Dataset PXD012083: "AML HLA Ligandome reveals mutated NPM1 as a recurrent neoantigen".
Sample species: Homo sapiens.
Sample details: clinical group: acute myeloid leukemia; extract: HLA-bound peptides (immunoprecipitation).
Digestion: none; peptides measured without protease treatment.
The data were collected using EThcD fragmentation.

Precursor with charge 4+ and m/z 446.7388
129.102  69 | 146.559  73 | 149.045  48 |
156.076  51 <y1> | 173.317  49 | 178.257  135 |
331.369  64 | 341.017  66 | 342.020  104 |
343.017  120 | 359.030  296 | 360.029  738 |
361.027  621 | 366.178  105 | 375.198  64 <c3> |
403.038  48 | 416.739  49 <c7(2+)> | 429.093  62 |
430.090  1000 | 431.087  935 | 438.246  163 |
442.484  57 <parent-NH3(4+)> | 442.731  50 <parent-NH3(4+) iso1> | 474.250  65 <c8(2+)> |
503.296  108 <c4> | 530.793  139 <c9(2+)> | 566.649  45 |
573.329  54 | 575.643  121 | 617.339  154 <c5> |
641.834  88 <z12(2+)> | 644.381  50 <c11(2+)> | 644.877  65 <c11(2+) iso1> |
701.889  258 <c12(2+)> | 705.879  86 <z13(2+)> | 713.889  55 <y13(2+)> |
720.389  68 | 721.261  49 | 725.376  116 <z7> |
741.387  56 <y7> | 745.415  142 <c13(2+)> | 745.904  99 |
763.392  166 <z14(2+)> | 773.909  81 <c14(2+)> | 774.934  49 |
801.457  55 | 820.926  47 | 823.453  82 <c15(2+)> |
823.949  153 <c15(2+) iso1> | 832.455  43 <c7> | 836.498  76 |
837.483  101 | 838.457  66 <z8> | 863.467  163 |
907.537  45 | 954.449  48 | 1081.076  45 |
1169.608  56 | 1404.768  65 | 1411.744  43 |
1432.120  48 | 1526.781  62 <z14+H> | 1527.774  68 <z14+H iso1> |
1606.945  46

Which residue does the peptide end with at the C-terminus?
Histidine [H].

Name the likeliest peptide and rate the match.
KNDKNKSDLKVDSGVH
Confidence: 99%